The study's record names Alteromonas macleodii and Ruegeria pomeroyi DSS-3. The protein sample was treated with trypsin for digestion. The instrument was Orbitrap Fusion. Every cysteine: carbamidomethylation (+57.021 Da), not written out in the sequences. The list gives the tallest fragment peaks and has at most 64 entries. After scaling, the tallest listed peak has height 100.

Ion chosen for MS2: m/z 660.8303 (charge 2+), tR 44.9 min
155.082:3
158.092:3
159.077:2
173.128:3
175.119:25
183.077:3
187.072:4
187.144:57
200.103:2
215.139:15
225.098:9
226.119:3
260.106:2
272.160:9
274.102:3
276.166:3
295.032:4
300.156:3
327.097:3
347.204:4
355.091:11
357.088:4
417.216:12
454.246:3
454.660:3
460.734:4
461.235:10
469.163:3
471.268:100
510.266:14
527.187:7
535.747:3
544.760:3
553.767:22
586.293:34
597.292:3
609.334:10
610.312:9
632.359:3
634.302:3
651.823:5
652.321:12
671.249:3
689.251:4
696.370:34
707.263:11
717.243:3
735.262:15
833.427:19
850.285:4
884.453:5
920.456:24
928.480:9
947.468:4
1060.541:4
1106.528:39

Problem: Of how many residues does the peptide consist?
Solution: Residues: 12.

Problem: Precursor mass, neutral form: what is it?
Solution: Taking the proton mass 1.00728 off the m/z and then multiplying by 2 gives 1319.646 Da.

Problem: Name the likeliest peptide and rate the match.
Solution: TLGESHSVYATR
ID confidence: near certain

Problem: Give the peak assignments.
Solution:
m/z 175.12: y1 +R
m/z 276.17: y2 +T
m/z 347.20: y3 +A
m/z 510.27: y4 +Y
m/z 609.33: y5 +V
m/z 696.37: y6 +S
m/z 833.43: y7 +H
m/z 417.22: y7++
m/z 920.46: y8 +S
m/z 460.73: y8++
m/z 1106.53: y10 +GE
m/z 553.77: y10++
m/z 610.31: y11++ +L
m/z 215.14: b2 +TL
m/z 272.16: b3 +G
m/z 158.09: y1-NH3
m/z 544.76: y10-H2O++
m/z 187.14: a2
m/z 651.82: precursor-H2O++
m/z 652.32: precursor-NH3++
m/z 159.08: internal GE-CO
m/z 187.07: internal GE
m/z 225.10: internal SH
m/z 274.10: internal GES
m/z 300.16: internal LGE

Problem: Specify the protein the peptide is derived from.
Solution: TPR domain protein (SPO1186, Q5LU72, Ruegeria pomeroyi), residues 224 to 235.

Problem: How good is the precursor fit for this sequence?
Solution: The error is -0.7 ppm, given a calculated m/z of 660.8308.